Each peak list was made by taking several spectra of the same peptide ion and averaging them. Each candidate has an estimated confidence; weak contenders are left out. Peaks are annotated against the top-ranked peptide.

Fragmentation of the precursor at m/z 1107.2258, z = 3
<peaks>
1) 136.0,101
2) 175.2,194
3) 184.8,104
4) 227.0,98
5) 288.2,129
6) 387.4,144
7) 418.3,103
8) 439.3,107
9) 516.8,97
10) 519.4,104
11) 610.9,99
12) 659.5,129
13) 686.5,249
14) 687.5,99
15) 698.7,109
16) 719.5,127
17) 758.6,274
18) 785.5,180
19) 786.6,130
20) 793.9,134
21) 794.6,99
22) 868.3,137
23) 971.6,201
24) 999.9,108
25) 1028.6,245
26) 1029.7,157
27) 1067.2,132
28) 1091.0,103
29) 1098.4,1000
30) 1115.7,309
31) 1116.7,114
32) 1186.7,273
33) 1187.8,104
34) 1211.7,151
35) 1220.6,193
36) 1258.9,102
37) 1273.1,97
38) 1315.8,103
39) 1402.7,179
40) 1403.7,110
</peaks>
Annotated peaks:
- y1, 175.2
- y2, 288.2
- y3, 387.4
- b5, 519.4
- b12^2+, 610.9
- b13^2+, 659.5
- y6, 686.5
- y6 iso1, 687.5
- b7, 719.5
- b15^2+, 758.6
- y7, 785.5
- b16^2+ or y15^2+, 793.9
- y8, 971.6
- y9, 1028.6
- y9 iso1, 1029.7
- y10, 1115.7
- y10 iso1, 1116.7
- y11, 1186.7
- y11 iso1, 1187.8
- b12, 1220.6
- y12, 1315.8
- y13, 1402.7
- y13 iso1, 1403.7
Possible sequences: {"NSM[+15.9949]GIAETTDIAPVVAFLASEASGWVNGQVIR": "90%"}
Theoretical neutral mass: 3318.6554 Da
Cleavages seen: 16 of 31
Order not fixed by the main ion series: N1-I5, A6-E7, T8-A12, A16-A19, N27-Q29

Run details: The sample material stems from Zea mays. Fragmentation used: HCD. MS2 resolution: low (0.5 m/z tolerance).